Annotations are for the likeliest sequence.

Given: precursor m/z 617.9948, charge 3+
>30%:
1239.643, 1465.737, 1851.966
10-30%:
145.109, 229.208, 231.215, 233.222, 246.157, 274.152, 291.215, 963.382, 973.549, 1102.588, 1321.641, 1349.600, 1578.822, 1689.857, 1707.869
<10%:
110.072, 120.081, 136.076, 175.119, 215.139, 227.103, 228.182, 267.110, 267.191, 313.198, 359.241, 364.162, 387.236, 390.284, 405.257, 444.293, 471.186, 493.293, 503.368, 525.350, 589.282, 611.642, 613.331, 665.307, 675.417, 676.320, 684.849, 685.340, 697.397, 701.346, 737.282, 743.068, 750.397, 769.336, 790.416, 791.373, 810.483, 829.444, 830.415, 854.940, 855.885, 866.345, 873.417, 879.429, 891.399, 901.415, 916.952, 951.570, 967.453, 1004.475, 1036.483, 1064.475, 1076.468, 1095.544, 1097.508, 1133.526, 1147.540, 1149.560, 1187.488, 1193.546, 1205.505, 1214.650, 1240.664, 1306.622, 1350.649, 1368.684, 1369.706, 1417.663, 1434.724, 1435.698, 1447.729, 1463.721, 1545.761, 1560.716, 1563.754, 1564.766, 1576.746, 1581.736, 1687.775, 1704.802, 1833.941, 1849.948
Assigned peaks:
- y(1) +K[+144.1021], 291.215
- y(2) +V, 390.284
- y(3) +L, 503.368
- y(5) +GD, 675.417
- y(7) +YL, 951.570
- y(8) +E[+21.9819], 1102.588
- y(9) +H, 1239.643
- y(10) +E, 1368.684
- y(10)^2, 684.849
- y(11) +P, 1465.737
- y(12) +L, 1578.822
- b(1) +[+144.1021]-E, 274.152
- b(2) +L, 387.236
- b(4) +PE, 613.331
- b(5) +H, 750.397
- b(6) +E[+21.9819], 901.415
- b(7) +Y, 1064.475
- b(8)^2 +L, 589.282
- b(10) +GD, 1349.600
- y(11)-H2O, 1447.729
- a(1), 246.157
- a(2), 359.241
- a(6), 873.417
- a(7), 1036.483
- prec, 1851.966
- PEH internal, 364.162
- imm(H), 110.072
- imm(Y), 136.076
- cleaved tag, 145.109
Sequences that fit: {"[+144.1021]-ELPEHEYLGDLVK[+144.1021] + a sodium ion in place of a proton (+21.982 Da) (site open)": 0.90}

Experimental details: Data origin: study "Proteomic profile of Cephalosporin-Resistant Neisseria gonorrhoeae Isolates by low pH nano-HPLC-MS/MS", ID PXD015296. The material is from Neisseria gonorrhoeae. Sample details: material: cells; medium: GC agar; time: 20 h growth; extract: whole-cell lysate, tryptic peptides; itraq channels: reference strain ATCC 49226 (114) and three cephalosporin-resistant clinical isolates (115, 116, 117). Enzyme used for proteolysis: trypsin. Spectrometer: Q Exactive.